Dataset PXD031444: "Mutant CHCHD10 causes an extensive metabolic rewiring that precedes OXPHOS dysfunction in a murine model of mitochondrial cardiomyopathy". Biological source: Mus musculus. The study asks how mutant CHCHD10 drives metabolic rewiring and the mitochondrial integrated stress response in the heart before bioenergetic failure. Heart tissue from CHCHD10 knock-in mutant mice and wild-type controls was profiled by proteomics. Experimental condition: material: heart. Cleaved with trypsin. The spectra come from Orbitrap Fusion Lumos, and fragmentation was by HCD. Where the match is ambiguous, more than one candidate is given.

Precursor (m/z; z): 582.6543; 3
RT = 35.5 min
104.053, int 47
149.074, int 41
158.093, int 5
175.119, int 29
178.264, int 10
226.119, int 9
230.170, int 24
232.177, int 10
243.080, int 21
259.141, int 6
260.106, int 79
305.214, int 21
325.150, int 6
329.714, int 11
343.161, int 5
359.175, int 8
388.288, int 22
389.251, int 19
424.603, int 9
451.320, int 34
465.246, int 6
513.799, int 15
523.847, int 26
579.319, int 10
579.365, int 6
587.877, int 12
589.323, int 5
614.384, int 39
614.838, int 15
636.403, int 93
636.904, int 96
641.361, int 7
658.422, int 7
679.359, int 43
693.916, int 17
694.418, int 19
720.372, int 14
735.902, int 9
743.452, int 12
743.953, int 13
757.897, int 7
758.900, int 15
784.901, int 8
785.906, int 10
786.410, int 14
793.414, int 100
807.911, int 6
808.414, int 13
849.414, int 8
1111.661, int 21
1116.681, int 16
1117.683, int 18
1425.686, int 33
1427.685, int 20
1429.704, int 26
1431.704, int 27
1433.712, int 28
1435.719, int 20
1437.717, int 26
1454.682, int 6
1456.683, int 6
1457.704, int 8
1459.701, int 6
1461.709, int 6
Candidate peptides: {"[TMTpro]-C[Carbamidomethyl]K[TMTpro]EMAELTR": 0.99}
PTMs: a TMTpro tag on the N-terminus, carbamidomethylation on C1 and a TMTpro tag on K2
Formula: C61[13C]14H130N16[15N]4O22S2
Mass error: -2.9 ppm
Backbone bonds with an ion: 8 of 8
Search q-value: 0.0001
Protein match: Spectrin beta chain, non-erythrocytic 1 (Sptbn1, Q62261)
Position in protein: 831-839
Species: Mus musculus
Order not fixed by the main ion series: none
Matched peaks: M immonium = 104.053 | y1-NH3 = 158.093 | y1 = 175.119 | y2-NH3 = 259.141 | whole tag = 305.214 | y3 = 389.251 | b1 = 465.246 | b3 2+ = 513.799 | b4 2+ = 579.319 | b5 2+ = 614.838 | y8 2+ = 641.361 | b6 2+ = 679.359 | y6 = 720.372 | b7 2+ = 735.902 | y7 = 849.414